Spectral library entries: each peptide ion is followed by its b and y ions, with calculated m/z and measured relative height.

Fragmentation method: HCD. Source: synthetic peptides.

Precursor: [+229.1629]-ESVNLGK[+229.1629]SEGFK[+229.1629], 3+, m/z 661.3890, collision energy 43
(446.245 : 9999) b2
(359.213 : 9501) b1
(659.356 : 7201) b4
(376.276 : 4199) y1
(545.313 : 3798) b3
(580.366 : 3401) y3
(796.440 : 1899) y5
(772.440 : 1300) b5
(829.462 : 1300) b6
(523.344 : 1200) y2
(709.408 : 1100) y4
(593.863 : 200) b7^2
(605.863 : 200) y7^2
(701.901 : 200) b9^2
(730.411 : 200) b10^2
(637.379 : 100) b8^2
(1210.720 : 100) y7

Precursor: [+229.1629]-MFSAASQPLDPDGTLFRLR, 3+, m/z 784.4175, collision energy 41
(431.767 : 9999) y7^2
(537.806 : 7099) y9^2
(666.348 : 6298) b4
(737.385 : 4899) b5
(595.311 : 3798) b3
(175.119 : 2800) y1
(361.211 : 2700) b1
(824.417 : 2700) b6
(508.279 : 2099) b2
(952.476 : 1800) b7
(862.526 : 1300) y7
(1074.605 : 1200) y9
(288.203 : 800) y2
(489.280 : 500) y8^2
(591.373 : 400) y4
(352.732 : 300) y5^2
(296.190 : 200) y4^2
(444.304 : 200) y3
(700.388 : 200) y12^2
(704.457 : 200) y5
(1277.640 : 200) b10
(403.256 : 100) y6^2
(996.021 : 100) y18^2

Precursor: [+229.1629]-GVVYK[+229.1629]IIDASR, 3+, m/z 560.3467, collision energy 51
(333.188 : 9999) y3
(386.260 : 7699) b2
(175.119 : 7499) y1
(485.328 : 6098) b3
(287.192 : 4799) b1
(503.328 : 3798) b5^2
(648.392 : 2800) b4
(448.215 : 1000) y4
(262.151 : 900) y2
(674.383 : 800) y6
(561.299 : 700) y5
(559.871 : 500) b6^2
(673.926 : 500) b8^2
(647.390 : 400) y9^2
(1194.704 : 200) y8

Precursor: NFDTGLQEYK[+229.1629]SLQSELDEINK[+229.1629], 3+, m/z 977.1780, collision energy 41
(376.276 : 9999) y1
(490.319 : 9101) y2
(603.403 : 4399) y3
(262.119 : 4299) b2
(732.445 : 3899) y4
(847.472 : 3701) y5
(377.146 : 2199) b3
(960.556 : 1999) y6
(1176.631 : 1300) y8
(1304.690 : 700) y9
(648.299 : 600) b6
(709.390 : 600) y10^2
(535.215 : 500) b5
(478.193 : 400) b4

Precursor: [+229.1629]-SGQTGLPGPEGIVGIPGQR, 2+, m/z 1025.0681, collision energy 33
(1025.574 : 9999) y10
(773.435 : 2199) b6
(1276.701 : 1600) y13
(457.252 : 1300) y4
(660.351 : 900) b5
(1024.562 : 800) b9
(502.282 : 400) b3
(774.431 : 400) y16^2
(896.531 : 400) y9
(175.119 : 300) y1
(603.330 : 300) b4
(627.357 : 300) y6
(317.202 : 200) b1
(726.426 : 200) y7
(927.510 : 200) b8
(374.224 : 100) b2
(1122.627 : 100) y11
(1153.605 : 100) b10
(1179.648 : 100) y12
(1446.806 : 100) y15
(1479.800 : 100) b14
(1547.854 : 100) y16
(1592.885 : 100) b15